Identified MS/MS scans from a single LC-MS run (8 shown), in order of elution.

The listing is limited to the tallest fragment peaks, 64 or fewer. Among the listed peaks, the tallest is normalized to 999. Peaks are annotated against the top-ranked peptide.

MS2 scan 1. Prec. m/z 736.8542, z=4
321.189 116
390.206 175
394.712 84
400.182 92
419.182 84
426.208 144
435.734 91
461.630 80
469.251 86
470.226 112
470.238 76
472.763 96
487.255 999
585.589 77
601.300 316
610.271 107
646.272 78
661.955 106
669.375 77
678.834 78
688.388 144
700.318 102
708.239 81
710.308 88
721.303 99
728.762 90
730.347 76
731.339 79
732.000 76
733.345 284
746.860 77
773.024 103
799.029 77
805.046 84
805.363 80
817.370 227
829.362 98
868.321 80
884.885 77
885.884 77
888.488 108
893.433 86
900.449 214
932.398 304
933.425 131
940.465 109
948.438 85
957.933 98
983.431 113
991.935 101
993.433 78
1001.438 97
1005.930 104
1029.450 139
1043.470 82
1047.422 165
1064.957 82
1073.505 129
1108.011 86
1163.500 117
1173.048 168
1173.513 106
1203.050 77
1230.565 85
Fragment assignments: y3+ = 390.206, y7-H2O++ = 400.182, b8-NH3++ = 435.734, y4-H2O+ = 469.251, y4-NH3+ = 470.238, b9++ = 472.763, y4+ = 487.255, y5+ = 601.300, b13-H2O++ = 678.834, b6+ = 688.388, y20+++ = 710.308, y6+ = 730.347, y7+ = 817.370, y15++ = 829.362, y16-NH3++ = 884.885, y8+ = 932.398, b18-H2O++ = 940.465, y18-H2O++ = 991.935, y19++ = 1029.450, y9+ = 1047.422, y20++ = 1064.957, b21++ = 1108.011, y22-H2O++ = 1163.500
Best match: IYKPVSQAGSQQSSHLSVDDSENPSQR
Match confidence: 90%
Runners-up: none
Mods: none; Calculated mass: 2943.3959 Da; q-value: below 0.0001; Precursor neutral mass: 2943.388 Da

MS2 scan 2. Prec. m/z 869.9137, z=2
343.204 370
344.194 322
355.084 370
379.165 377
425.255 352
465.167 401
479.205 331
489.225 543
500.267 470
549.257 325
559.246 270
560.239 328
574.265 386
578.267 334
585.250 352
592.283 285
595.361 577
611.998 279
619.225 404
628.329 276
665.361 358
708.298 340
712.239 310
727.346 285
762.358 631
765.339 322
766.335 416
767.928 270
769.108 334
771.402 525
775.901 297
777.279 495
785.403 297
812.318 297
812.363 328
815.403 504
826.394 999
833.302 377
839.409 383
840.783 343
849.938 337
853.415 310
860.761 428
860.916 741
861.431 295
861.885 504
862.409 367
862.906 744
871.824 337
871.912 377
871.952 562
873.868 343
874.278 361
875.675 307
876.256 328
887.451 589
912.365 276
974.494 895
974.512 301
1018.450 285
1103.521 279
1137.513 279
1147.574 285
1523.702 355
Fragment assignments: y3+ = 425.255, b5+ = 489.225, y5+ = 595.361, y13++ = 762.358, b7+ = 765.339, y14++ = 826.394, precursor-H2O++ = 860.916, y7+ = 887.451, y8+ = 974.512, y9+ = 1103.521, y13+ = 1523.702
Best match: SKGESFESYEVAHLR
Match confidence: 90%
Runners-up: none
Mods: none; Calculated mass: 1737.8322 Da; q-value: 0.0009; Precursor neutral mass: 1737.813 Da

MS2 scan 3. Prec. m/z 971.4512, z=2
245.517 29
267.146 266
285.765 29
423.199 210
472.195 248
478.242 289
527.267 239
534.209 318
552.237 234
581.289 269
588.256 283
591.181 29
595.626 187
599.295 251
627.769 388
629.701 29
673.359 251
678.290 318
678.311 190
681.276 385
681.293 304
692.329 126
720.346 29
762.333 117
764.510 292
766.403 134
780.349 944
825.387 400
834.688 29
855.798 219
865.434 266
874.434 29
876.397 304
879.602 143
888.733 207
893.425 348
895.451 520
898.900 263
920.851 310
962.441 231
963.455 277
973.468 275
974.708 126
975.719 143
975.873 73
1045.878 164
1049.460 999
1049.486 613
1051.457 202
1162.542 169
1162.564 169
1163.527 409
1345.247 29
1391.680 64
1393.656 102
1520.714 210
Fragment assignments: a2+ = 267.146, b3+ = 423.199, b4+ = 552.237, y5+ = 678.311, b5+ = 681.293, b6-H2O+ = 762.333, b6+ = 780.349, b13-NH3++ = 825.387, b7-NH3+ = 876.397, b7+ = 893.425, precursor-H2O++ = 962.441, b8-NH3+ = 973.468, y8+ = 1049.486, y9+ = 1162.564
Best match: FFQEEVIPHHSEWEK
Match confidence: 90%
Runners-up: none
Mods: none; Calculated mass: 1940.9057 Da; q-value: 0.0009; Precursor neutral mass: 1940.888 Da

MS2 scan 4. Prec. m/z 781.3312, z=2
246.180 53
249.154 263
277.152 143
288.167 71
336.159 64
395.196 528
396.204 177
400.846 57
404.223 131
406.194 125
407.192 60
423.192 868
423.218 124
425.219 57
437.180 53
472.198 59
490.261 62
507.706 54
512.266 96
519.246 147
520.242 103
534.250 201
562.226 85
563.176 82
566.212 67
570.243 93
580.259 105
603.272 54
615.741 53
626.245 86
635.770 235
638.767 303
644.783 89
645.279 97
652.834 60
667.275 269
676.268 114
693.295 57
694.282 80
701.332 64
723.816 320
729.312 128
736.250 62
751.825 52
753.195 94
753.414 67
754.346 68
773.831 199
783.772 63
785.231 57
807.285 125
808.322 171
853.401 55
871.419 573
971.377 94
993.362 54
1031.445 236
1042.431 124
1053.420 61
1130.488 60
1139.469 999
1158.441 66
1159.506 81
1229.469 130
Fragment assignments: a4+ = 395.196, y3+ = 404.223, b4+ = 423.192, y4+ = 519.246, b5+ = 520.242, y9++ = 570.243, y10++ = 638.767, y11++ = 667.275, y12++ = 723.816, int. PAYC[+57.0215]ED = 736.250, b7+ = 754.346, y6+ = 808.322, y7+ = 971.377, y8+ = 1042.431, y9+ = 1139.469, b10+ = 1158.441, b11+ = 1229.469
Best match: DLGHPAYC[+57.0215]EDAWK
Match confidence: 99%
Runners-up: none
Mods: carbamidomethylation on C8; Calculated mass: 1560.6667 Da; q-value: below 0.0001; Precursor neutral mass: 1560.648 Da

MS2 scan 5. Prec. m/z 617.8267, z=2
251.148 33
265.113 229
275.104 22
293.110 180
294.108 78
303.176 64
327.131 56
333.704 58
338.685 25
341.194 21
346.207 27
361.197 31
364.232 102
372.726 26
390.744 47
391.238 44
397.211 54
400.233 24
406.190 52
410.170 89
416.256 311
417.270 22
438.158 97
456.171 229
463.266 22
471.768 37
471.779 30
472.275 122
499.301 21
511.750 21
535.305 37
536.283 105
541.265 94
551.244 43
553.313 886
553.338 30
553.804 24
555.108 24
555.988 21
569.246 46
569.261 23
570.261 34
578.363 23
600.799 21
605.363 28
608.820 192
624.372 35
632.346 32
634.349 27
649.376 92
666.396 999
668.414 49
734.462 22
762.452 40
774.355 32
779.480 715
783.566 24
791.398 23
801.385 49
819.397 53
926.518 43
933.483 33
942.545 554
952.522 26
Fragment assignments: int. LH = 251.148, a2+ = 265.113, b2-H2O+ = 275.104, b2+ = 293.110, y2+ = 303.176, int. YY = 327.131, y5++ = 333.704, int. LLH = 364.232, y3+ = 416.256, b3-H2O+ = 438.158, b3+ = 456.171, y7-NH3++ = 463.266, y7++ = 471.779, y4-H2O+ = 535.305, y4-NH3+ = 536.283, b4-H2O+ = 551.244, y4+ = 553.313, b4+ = 569.261, precursor-H2O++ = 608.820, y5-NH3+ = 649.376, y5+ = 666.396, y6-NH3+ = 762.452, y6+ = 779.480, a6+ = 791.398, b6-H2O+ = 801.385, b6+ = 819.397, y7+ = 942.545
Best match: EYYLLHLQR
Match confidence: 99%
Runners-up: none
Mods: none; Calculated mass: 1233.6506 Da; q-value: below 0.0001; Precursor neutral mass: 1233.639 Da

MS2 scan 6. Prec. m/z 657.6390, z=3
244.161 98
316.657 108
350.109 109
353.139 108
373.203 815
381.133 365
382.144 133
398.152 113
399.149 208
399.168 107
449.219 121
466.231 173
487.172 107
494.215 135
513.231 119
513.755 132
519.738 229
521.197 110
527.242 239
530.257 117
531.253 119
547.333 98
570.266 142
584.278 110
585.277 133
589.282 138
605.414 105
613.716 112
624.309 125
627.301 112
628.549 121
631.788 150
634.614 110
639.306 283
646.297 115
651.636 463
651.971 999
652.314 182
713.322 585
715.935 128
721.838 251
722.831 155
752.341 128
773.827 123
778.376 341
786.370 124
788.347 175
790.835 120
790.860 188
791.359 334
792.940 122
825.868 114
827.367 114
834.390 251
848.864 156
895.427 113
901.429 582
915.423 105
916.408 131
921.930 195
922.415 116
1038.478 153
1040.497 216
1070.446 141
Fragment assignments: y3+ = 373.203, b4-NH3+ = 399.149, b9-NH3++ = 527.242, y9++ = 584.278, b6-H2O+ = 639.306, precursor-H2O+++ = 651.636, precursor-NH3+++ = 651.971, y11-NH3++ = 713.322, y11++ = 721.838, y12++ = 778.376, b7-H2O+ = 786.370, y6+ = 788.347, b13-H2O++ = 790.860, b13-NH3++ = 791.359, y13-NH3++ = 834.390, y7+ = 901.429, b8-H2O+ = 915.423, b8-NH3+ = 916.408, y15++ = 921.930, y8+ = 1038.478
Best match: QGTELQFEHLNWDPEK
Match confidence: 90%
Runners-up: none
Mods: none; Calculated mass: 1969.9170 Da; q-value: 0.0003; Precursor neutral mass: 1969.895 Da

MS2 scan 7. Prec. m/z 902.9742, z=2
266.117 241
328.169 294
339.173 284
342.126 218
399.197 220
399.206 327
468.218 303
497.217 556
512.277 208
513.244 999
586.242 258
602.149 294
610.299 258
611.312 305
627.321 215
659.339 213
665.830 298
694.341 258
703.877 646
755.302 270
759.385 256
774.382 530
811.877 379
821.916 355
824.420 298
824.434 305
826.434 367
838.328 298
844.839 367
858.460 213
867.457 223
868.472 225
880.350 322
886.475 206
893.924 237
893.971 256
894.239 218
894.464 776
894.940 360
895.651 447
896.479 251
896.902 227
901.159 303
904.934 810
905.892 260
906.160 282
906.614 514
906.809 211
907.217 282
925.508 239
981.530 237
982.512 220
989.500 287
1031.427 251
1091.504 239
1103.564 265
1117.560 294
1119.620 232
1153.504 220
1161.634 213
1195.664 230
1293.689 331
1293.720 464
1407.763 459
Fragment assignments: int. PMV = 328.169, b4+ = 399.206, b5+ = 513.244, b6+ = 610.299, b13++ = 659.339, y13++ = 703.877, b8+ = 824.434, y16-H2O++ = 858.460, y16++ = 867.457, precursor-H2O++ = 893.971, precursor-NH3++ = 894.464, y9+ = 981.530, b11+ = 1117.560, y11+ = 1195.664
Best match: APMVNPTLGVHEADLLK
Match confidence: 90%
Runners-up: none
Mods: none; Calculated mass: 1803.9553 Da; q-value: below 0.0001; Precursor neutral mass: 1803.934 Da

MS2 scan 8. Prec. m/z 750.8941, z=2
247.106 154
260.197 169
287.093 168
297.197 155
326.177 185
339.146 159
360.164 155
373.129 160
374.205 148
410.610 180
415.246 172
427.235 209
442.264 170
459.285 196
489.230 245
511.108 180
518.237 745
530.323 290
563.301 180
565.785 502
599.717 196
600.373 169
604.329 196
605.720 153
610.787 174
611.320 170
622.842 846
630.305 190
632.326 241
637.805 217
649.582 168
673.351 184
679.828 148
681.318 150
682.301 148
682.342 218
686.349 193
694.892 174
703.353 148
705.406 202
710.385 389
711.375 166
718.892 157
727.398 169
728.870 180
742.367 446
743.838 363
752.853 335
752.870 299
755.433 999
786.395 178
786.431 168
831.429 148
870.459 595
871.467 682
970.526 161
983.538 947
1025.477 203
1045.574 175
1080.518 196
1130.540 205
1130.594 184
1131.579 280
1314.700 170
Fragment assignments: y2+ = 260.197, int. LM[+15.9949]I = 374.205, y4-NH3+ = 442.264, y4+ = 459.285, int. LM[+15.9949]ID = 489.230, b4+ = 518.237, y5+ = 530.323, y10++ = 565.785, precursor-CH4SO++ = 718.892, precursor-NH3++ = 742.367, y7+ = 755.433, y8+ = 870.459, y9+ = 983.538, b9-NH3+ = 1025.477, y10+ = 1130.594, y12+ = 1314.700
Best match: WALM[+15.9949]IDPQAQALK
Match confidence: 99%
Runners-up: none
Mods: oxidation on M4; Calculated mass: 1499.7806 Da; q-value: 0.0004; Precursor neutral mass: 1499.774 Da

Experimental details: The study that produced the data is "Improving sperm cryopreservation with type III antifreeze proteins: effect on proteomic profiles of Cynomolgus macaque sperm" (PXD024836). Protease for the digest: trypsin. Which instrument? timsTOF Pro.